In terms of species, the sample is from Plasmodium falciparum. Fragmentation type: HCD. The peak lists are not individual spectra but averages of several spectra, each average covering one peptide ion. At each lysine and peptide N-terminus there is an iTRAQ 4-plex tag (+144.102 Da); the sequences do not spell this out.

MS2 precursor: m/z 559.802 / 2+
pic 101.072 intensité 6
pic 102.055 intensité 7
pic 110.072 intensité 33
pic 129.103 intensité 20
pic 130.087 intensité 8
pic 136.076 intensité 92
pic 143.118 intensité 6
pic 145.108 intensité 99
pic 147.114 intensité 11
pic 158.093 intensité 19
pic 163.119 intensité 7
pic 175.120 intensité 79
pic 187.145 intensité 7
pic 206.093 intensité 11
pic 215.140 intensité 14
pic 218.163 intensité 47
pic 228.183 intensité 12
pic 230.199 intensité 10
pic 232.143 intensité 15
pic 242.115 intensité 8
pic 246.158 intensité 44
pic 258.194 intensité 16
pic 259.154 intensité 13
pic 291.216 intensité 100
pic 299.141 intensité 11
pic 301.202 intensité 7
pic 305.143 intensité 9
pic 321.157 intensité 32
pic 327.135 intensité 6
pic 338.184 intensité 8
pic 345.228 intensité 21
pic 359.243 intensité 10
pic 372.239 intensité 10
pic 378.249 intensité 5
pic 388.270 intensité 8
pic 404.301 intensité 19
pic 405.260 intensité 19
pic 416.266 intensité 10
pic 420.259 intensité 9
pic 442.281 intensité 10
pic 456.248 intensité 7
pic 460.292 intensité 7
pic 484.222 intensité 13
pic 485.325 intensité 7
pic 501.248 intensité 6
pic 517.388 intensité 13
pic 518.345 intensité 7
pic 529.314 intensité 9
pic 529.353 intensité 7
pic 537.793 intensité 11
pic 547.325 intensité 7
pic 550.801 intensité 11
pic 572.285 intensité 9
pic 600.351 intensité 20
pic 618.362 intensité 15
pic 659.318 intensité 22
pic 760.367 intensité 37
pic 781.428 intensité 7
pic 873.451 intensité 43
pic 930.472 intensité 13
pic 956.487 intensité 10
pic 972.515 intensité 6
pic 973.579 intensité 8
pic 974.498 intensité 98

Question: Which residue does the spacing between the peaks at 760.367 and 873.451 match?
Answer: The interval measures 113.084 and matches leucine or isoleucine (L/I), residue mass 113.084.

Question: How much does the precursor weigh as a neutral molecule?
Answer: 1117.589 Da, where the mass equals 2 times (m/z − 1.00728).

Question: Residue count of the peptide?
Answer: Peptide length = 8 residues.

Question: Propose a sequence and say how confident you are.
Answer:
  TITSAYYR, probability 0.99

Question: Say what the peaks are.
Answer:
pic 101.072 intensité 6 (unknown)
pic 102.055 intensité 7 (unknown)
pic 110.072 intensité 33 (unknown)
pic 129.103 intensité 20 (unknown)
pic 130.087 intensité 8 (unknown)
pic 136.076 intensité 92 (Imm-Y)
pic 143.118 intensité 6 (unknown)
pic 145.108 intensité 99 (cleaved tag)
pic 147.114 intensité 11 (unknown)
pic 158.093 intensité 19 (y1-NH3)
pic 163.119 intensité 7 (unknown)
pic 175.120 intensité 79 (y1)
pic 187.145 intensité 7 (IT-CO internal)
pic 206.093 intensité 11 (unknown)
pic 215.140 intensité 14 (IT internal)
pic 218.163 intensité 47 (a1)
pic 228.183 intensité 12 (unknown)
pic 230.199 intensité 10 (unknown)
pic 232.143 intensité 15 (unknown)
pic 242.115 intensité 8 (unknown)
pic 246.158 intensité 44 (b1)
pic 258.194 intensité 16 (unknown)
pic 259.154 intensité 13 (unknown)
pic 291.216 intensité 100 (unknown)
pic 299.141 intensité 11 (YY-CO internal)
pic 301.202 intensité 7 (unknown)
pic 305.143 intensité 9 (unknown)
pic 321.157 intensité 32 (y2-NH3)
pic 327.135 intensité 6 (YY internal)
pic 338.184 intensité 8 (y2)
pic 345.228 intensité 21 (unknown)
pic 359.243 intensité 10 (b2)
pic 372.239 intensité 10 (unknown)
pic 378.249 intensité 5 (unknown)
pic 388.270 intensité 8 (unknown)
pic 404.301 intensité 19 (unknown)
pic 405.260 intensité 19 (unknown)
pic 416.266 intensité 10 (unknown)
pic 420.259 intensité 9 (unknown)
pic 442.281 intensité 10 (b3-H2O)
pic 456.248 intensité 7 (unknown)
pic 460.292 intensité 7 (b3)
pic 484.222 intensité 13 (y3-NH3)
pic 485.325 intensité 7 (unknown)
pic 501.248 intensité 6 (y3)
pic 517.388 intensité 13 (unknown)
pic 518.345 intensité 7 (unknown)
pic 529.314 intensité 9 (b4-H2O)
pic 529.353 intensité 7 (unknown)
pic 537.793 intensité 11 (unknown)
pic 547.325 intensité 7 (b4)
pic 550.801 intensité 11 (p-H2O++)
pic 572.285 intensité 9 (y4)
pic 600.351 intensité 20 (b5-H2O)
pic 618.362 intensité 15 (b5)
pic 659.318 intensité 22 (y5)
pic 760.367 intensité 37 (y6)
pic 781.428 intensité 7 (b6)
pic 873.451 intensité 43 (y7)
pic 930.472 intensité 13 (unknown)
pic 956.487 intensité 10 (unknown)
pic 972.515 intensité 6 (unknown)
pic 973.579 intensité 8 (unknown)
pic 974.498 intensité 98 (unknown)

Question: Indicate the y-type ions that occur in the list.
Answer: y1, y2, y3, y4, y5, y6 and y7.

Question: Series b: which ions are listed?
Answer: b1, b2, b3, b4, b5 and b6.

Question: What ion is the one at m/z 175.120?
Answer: The ion observed at m/z 175.120 is y1. It represents the last residue (R), charge 1+.